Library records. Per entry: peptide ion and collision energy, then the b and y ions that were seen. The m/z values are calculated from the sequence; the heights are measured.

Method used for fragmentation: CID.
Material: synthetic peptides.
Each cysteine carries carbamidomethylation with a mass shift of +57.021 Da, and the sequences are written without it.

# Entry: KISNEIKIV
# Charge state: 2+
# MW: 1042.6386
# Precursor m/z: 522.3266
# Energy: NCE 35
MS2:
231.170 <18> y2
236.678 <1> y4^2+
242.186 <5> b2
301.200 <2> y5^2+
329.218 <2> b3
343.198 <1> b6^2+
358.221 <1> y6^2+
359.265 <6> y3
407.245 <6> b7^2+
443.261 <3> b4
458.279 <10> y8^2+
463.787 <100> b8^2+
472.349 <18> y4
572.304 <9> b5
685.388 <35> b6
715.435 <2> y6
802.467 <13> y7
813.483 <47> b7
915.551 <13> y8

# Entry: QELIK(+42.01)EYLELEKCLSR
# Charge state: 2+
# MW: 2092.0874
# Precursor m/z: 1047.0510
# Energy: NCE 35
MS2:
371.193 <15> b3
375.235 <6> y3
484.277 <13> b4
517.769 <5> y8^2+
535.266 <53> y4
574.311 <2> y9^2+
654.382 <5> b5
655.842 <5> y10^2+
663.361 <75> y5
720.364 <5> y11^2+
783.425 <8> b6
792.403 <61> y6
805.416 <43> y12^2+
859.937 <6> b13^2+
861.958 <43> y13^2+
905.487 <77> y7
916.479 <3> b14^2+
918.500 <100> y14^2+
946.488 <11> b7
959.995 <1> b15^2+
983.022 <16> y15^2+
1034.530 <69> y8
1059.572 <8> b8
1147.614 <68> y9
1188.615 <21> b9
1301.699 <10> b10
1310.677 <91> y10
1430.741 <13> b11
1439.720 <73> y11
1558.836 <2> b12
1609.825 <52> y12
1718.867 <2> b13
1722.909 <10> y13
1831.951 <2> b14
1835.994 <3> y14
1918.983 <2> b15

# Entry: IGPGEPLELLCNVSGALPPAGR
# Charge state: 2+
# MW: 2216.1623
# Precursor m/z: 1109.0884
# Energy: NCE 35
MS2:
400.230 <4> y4
454.230 <5> b5
497.283 <100> y5
551.282 <1> b6
610.367 <17> y6
664.366 <3> b7
681.404 <4> y7
712.888 <1> y14^2+
738.426 <15> y8
777.409 <1> y15^2+
793.409 <5> b8
825.458 <22> y9
882.477 <2> y17^2+
906.493 <7> b9
924.526 <8> y10
975.509 <4> y19^2+
1019.577 <10> b10
1024.036 <45> y20^2+
1038.569 <9> y11
1052.546 <7> y21^2+
1179.608 <3> b11
1198.600 <22> y12
1293.651 <4> b12
1311.684 <16> y13
1392.719 <10> b13
1424.768 <11> y14
1479.751 <5> b14
1536.773 <2> b15
1553.810 <7> y15
1607.810 <12> b16
1666.895 <2> y16
1720.894 <89> b17
1763.947 <25> y17
1817.947 <2> b18
1986.036 <5> b20

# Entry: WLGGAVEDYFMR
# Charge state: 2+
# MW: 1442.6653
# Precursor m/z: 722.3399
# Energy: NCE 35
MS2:
300.171 <16> b2
306.159 <3> y2
357.192 <5> b3
414.214 <3> b4
453.228 <12> y3
480.218 <3> y7^2+
485.251 <11> b5
515.737 <9> y8^2+
544.247 <7> y9^2+
572.758 <3> y10^2+
584.319 <19> b6
616.291 <18> y4
629.300 <8> y11^2+
713.362 <80> b7
731.318 <13> y5
828.389 <6> b8
860.361 <42> y6
959.429 <37> y7
991.452 <5> b9
1030.466 <10> y8
1087.488 <13> y9
1138.520 <3> b10
1144.509 <100> y10
1257.593 <4> y11
1269.561 <5> b11

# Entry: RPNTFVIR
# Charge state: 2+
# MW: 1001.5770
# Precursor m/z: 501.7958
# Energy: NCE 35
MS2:
175.119 <100> y1
235.130 <1> b4^2+
254.161 <10> b2
288.203 <13> y2
308.664 <6> b5^2+
318.197 <16> y5^2+
358.198 <8> b6^2+
368.204 <4> b3
387.271 <9> y3
414.740 <16> b7^2+
423.745 <27> y7^2+
469.252 <10> b4
534.340 <9> y4
616.320 <17> b5
635.388 <9> y5
715.389 <73> b6
749.430 <12> y6
828.473 <87> b7
846.483 <73> y7

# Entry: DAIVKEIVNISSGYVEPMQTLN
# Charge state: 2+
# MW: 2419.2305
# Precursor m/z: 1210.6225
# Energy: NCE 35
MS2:
399.224 <2> b4
475.251 <3> y4
527.319 <2> b5
606.292 <2> y5
635.356 <1> b12^2+
656.361 <4> b6
663.867 <16> b13^2+
703.344 <90> y6
745.398 <2> b14^2+
769.445 <16> b7
794.933 <1> b15^2+
832.387 <64> y7
868.514 <34> b8
907.980 <1> b17^2+
931.455 <51> y8
973.501 <2> b18^2+
982.557 <11> b9
1011.514 <5> y18^2+
1037.530 <5> b19^2+
1061.048 <7> y19^2+
1088.054 <7> b20^2+
1094.519 <23> y9
1095.641 <100> b10
1117.590 <6> y20^2+
1144.596 <33> b21^2+
1151.540 <29> y10
1153.109 <24> y21^2+
1182.673 <32> b11
1238.572 <21> y11
1269.705 <19> b12
1325.604 <98> y12
1326.726 <90> b13
1438.688 <16> y13
1489.790 <59> b14
1552.731 <35> y14
1588.858 <76> b15
1651.800 <11> y15
1717.901 <71> b16
1764.884 <2> y16
1893.926 <2> y17
1945.994 <3> b18

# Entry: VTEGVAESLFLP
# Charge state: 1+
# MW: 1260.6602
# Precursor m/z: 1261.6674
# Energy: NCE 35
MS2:
686.336 <2> b7
886.452 <6> b9
1033.520 <23> b10
1146.604 <100> b11

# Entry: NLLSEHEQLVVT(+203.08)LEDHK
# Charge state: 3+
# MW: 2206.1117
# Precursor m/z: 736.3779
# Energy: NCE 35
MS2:
228.134 <9> b2
284.172 <24> y2
341.218 <16> b3
347.680 <2> b6^2+
399.199 <9> y3
412.201 <1> b7^2+
428.250 <4> b4
473.230 <3> y6^2+
476.230 <10> b8^2+
522.764 <4> y7^2+
528.241 <12> y4
532.772 <37> b9^2+
557.293 <11> b5
572.298 <4> y8^2+
582.306 <29> b10^2+
628.840 <3> y9^2+
631.841 <21> b11^2+
641.325 <20> y5
692.870 <18> y10^2+
694.352 <9> b6
757.391 <3> y11^2+
783.904 <2> b12^2+
823.394 <8> b7
825.920 <4> y12^2+
840.446 <4> b13^2+
890.442 <42> y13^2+
933.958 <73> y14^2+
945.452 <21> y6
951.453 <11> b8
962.481 <7> b15^2+
990.500 <100> y15^2+
1031.010 <14> b16^2+
1044.521 <24> y7
1047.042 <8> y16^2+
1064.537 <11> b9
1143.589 <5> y8
1163.605 <17> b10
1256.673 <2> y9
1262.674 <11> b11

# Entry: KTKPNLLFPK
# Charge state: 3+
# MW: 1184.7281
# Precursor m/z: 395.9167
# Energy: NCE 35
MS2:
147.113 <12> y1
196.121 <2> y3^2+
228.152 <2> b4^2+
230.150 <11> b2
244.166 <17> y2
252.663 <2> y4^2+
285.174 <1> b5^2+
309.205 <2> y5^2+
341.716 <3> b6^2+
358.245 <5> b3
366.226 <1> y6^2+
414.753 <8> y7^2+
455.298 <7> b4
471.792 <13> b8^2+
478.800 <25> y8^2+
504.318 <23> y4
520.319 <28> b9^2+
529.324 <100> y9^2+
617.402 <5> y5
828.498 <25> y7
942.577 <2> b8